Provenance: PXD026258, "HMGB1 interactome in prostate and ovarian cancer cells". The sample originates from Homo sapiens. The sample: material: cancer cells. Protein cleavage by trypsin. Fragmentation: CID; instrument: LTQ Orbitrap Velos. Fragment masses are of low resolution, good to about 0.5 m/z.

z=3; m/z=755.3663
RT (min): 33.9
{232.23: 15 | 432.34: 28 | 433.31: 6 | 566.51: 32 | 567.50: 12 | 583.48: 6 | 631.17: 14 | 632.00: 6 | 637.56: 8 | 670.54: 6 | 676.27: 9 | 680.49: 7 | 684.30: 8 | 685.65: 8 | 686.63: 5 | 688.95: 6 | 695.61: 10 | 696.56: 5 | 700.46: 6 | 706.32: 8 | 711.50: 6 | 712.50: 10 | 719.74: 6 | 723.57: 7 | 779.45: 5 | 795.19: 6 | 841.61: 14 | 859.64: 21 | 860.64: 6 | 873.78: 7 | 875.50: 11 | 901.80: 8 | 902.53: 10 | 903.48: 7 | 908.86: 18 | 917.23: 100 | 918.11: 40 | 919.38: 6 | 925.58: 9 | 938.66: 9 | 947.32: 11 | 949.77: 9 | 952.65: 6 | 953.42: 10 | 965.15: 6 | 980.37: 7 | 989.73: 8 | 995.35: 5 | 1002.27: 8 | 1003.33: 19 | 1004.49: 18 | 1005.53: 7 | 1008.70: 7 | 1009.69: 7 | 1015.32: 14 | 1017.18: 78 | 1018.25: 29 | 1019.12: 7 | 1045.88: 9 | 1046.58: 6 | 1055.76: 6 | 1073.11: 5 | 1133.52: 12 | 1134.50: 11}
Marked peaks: y2 +GR = 232.23 | y4 +AE = 432.34 | y6 +ED = 676.27 | y10²⁺ = 566.51 | y12²⁺ +EE = 695.61 | y14²⁺ +YE = 841.61 | b5 = 583.48 | b7 +YE = 875.50 | b9 +EE = 1133.52 | b13²⁺ = 795.19 | b14²⁺ +E = 859.64 | b15²⁺ +D = 917.23 | b16²⁺ +A = 952.65 | b17²⁺ +E = 1017.18 | b18²⁺ +G = 1045.88 | y11²⁺ or y16-H2O³⁺ = 631.17 | y4 iso1 = 433.31
Candidates, best first: {"NLQARYEEEVLSREDAEGR": "confident, 99%"}
Mods: none
Formula: C93H150N30O36
Precursor mass error: -2.6 ppm
Intensity explained: 46%
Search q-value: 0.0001
Protein: Neurofilament light polypeptide (NEFL, P07196)
Protein positions: 173-191
Species: Homo sapiens
Residues whose order the peaks leave open: N1-R5, Y6-E7, V10-R13